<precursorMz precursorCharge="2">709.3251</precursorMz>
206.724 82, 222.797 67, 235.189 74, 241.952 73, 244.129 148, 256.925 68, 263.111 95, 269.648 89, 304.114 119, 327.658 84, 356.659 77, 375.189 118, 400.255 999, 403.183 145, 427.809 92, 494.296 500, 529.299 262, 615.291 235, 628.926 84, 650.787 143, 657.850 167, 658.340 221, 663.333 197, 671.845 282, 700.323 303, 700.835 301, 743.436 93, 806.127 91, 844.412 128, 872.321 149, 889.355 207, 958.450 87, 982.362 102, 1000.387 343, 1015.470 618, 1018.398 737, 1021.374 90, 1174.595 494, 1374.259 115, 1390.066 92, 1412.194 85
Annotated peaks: {"y4": 400.255, "y5": 529.299, "y6": 658.340, "y8": 844.412, "y9": 958.450, "y10": 1015.470, "y12^2": 615.291, "b3": 304.114, "b4": 403.183, "b9": 889.355, "b10": 1018.398, "b13^2": 650.787, "b9-17": 872.321, "b10-18": 1000.387, "a4": 375.189, "precursor-18^2": 700.323}
Assignment: STDVGNDAEEPKGV
Confidence: secure, 99%
PTMs: none
Share of listed intensity explained: 57%
Cleavages seen: 9 of 13
From protein: Target of Myb1 membrane trafficking protein (TOM1, O60784)

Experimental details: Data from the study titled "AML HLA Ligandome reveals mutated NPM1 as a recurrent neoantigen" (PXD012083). The sample analysed here came from Homo sapiens. Cell lysis, HLA class I capture with W6/32 or HLA-DR capture with L243 on Protein A Sepharose, acetic acid elution, MWCO filtration, C18 StageTip desalting; nanoLC-MS/MS on in-house C18 columns, Orbitrap Elite (patients) or Fusion Lumos (cell lines). Experimental condition: material: peripheral blood mononuclear cells; clinical group: acute myeloid leukemia; extract: HLA-bound peptides (immunoprecipitation). No protease was used to prepare these peptides. Method used for fragmentation: CID.